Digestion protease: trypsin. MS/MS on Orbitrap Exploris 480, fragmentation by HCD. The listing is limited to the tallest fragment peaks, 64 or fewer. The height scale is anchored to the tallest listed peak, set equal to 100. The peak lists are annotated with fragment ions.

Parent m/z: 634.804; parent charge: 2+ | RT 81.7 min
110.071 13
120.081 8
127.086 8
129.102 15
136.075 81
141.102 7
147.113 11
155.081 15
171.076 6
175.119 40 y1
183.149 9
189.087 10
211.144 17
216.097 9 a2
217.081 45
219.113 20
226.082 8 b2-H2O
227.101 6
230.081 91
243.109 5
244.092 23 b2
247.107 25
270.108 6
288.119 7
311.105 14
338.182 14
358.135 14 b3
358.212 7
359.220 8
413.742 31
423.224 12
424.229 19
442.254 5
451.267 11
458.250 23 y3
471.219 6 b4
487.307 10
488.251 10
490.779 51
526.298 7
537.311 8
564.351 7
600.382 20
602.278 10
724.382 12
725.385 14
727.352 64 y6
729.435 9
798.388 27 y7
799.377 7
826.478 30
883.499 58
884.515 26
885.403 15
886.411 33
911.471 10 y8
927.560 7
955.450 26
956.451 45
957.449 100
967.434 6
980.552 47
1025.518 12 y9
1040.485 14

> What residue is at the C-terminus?
Arginine, R.

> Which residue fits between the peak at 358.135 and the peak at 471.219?
The gap amounts to 113.084; the matching residue is leucine or isoleucine (L/I) at residue mass 113.084.

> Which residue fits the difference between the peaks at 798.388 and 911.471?
The residue matching the gap of 113.083 is leucine or isoleucine (L/I), residue mass 113.084.

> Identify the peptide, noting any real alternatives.
NENLAPGDWPR
Estimated probability: 99%
Probable co-eluting peptide: YM(+15.99)AC(+57.02)C(+57.02)LLYR, charge 2, m/z 633.28; its peaks: 311.105: b2, 338.182: y2, 451.267: y3, 564.351: y4, 724.382: y5, 955.450: y7